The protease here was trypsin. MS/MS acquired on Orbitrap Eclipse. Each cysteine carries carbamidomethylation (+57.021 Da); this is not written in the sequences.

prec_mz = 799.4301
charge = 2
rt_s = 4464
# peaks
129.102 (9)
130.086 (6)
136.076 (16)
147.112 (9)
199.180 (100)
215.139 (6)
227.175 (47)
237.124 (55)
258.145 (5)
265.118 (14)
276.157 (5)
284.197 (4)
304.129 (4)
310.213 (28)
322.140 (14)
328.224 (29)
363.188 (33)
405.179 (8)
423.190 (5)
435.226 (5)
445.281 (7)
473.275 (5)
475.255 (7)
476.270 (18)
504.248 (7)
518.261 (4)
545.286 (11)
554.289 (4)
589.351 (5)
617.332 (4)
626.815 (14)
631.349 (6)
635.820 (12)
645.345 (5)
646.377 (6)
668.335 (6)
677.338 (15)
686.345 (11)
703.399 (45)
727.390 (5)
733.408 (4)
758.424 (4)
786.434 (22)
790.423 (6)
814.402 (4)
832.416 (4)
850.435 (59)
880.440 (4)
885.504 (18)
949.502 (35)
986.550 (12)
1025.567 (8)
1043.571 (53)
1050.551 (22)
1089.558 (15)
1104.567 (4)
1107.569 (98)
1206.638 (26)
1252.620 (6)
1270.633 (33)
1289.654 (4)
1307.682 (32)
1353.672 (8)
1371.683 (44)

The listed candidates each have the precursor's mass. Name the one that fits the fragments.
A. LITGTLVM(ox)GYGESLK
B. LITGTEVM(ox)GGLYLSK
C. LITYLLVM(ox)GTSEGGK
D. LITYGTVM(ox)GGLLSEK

Answer: D (LITYGTVM(ox)GGLLSEK).

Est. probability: 0.99
Peak annotations: 129.102 y1-H2O; 130.086 y1-NH3; 136.076 imm(Y); 147.112 y1; 199.180 a2; 215.139 int. IT; 227.175 b2; 237.124 int. TY-CO; 258.145 y2-H2O; 265.118 int. TY; 276.157 y2; 284.197 int. GLL; 304.129 int. TYG-H2O; 310.213 b3-H2O; 322.140 int. TYG; 328.224 b3; 363.188 y3; 405.179 int. GTVM(ox); 423.190 int. TYGT; 435.226 int. ITYG; 473.275 b4-H2O; 475.255 y9++; 476.270 y4; 545.286 y11-H2O++; 554.289 y11++; 589.351 y5; 626.815 y12-H2O++; 631.349 b6-H2O; 635.820 y12++; 646.377 y6; 677.338 y13-H2O++; 686.345 y13++; 703.399 y7; 786.434 y8-CH4SO; 790.423 precursor-H2O++; 832.416 y8-H2O; 850.435 y8; 885.504 y9-CH4SO; 949.502 y9; 986.550 y10-CH4SO; 1043.571 y11-CH4SO; 1050.551 y10; 1089.558 y11-H2O; 1104.567 b11-H2O; 1107.569 y11; 1206.638 y12-CH4SO; 1252.620 y12-H2O; 1270.633 y12; 1307.682 y13-CH4SO; 1353.672 y13-H2O; 1371.683 y13